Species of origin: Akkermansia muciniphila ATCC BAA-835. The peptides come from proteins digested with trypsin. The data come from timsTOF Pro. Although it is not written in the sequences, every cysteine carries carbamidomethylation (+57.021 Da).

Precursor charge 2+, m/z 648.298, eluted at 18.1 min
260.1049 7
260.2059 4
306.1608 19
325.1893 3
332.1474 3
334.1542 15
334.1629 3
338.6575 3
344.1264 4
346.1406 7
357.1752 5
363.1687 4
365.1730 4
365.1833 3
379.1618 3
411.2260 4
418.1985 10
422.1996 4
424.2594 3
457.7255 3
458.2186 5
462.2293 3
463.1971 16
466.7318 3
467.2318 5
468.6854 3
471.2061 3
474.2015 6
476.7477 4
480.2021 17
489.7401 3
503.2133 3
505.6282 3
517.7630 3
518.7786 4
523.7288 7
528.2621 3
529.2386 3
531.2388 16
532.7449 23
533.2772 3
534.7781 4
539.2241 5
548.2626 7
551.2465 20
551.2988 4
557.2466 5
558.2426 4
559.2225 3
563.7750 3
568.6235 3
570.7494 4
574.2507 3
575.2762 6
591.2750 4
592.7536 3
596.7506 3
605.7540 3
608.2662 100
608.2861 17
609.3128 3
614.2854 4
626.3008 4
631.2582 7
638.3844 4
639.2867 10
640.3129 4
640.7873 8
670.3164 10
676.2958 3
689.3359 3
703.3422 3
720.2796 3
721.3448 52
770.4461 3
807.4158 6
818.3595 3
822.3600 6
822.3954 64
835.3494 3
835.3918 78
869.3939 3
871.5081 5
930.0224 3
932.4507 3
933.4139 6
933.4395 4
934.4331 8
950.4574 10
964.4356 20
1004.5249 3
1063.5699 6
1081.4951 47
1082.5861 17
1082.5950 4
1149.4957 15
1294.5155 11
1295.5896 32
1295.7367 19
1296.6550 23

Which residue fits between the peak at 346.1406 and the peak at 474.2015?
The residue matching the gap of 128.0609 is glutamine (Q), residue mass 128.0586.

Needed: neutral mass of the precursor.
M = (m/z − 1.00728) × 2 = 1294.581 Da.

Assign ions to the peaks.
| m/z | ion |
|---|---|
| 365.1833 | y2 |
| 480.2021 | y3 |
| 551.2465 | y4 |
| 608.2662 | y5 |
| 721.3448 | y6 |
| 822.3954 | y7 |
| 950.4574 | y8 |
| 1081.4951 | y9 |
| 346.1406 | b3 |
| 474.2015 | b4 |
| 1149.4957 | b10 |
| 703.3422 | y6-H2O |
| 932.4507 | y8-H2O |
| 933.4395 | y8-NH3 |
| 466.7318 | y8-H2O^2+ |
| 532.7449 | y9-NH3^2+ |
| 557.2466 | b5-H2O |
| 670.3164 | b6-H2O |
| 639.2867 | precursor-H2O^2+ |
| 1295.5896 | precursor |
| 260.1049 | internal MQ |
| 357.1752 | internal IGAD |

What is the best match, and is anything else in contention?
DVMQTIGADW(diox)K (prob. 0.90)

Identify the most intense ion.
m/z 608.2662, ion y5, the last 5 residues (GADWK), charge 1+.

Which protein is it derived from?
Uncharacterized protein (Amuc_0513, B2UNY1), residues 390 to 400.

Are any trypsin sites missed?
There are none.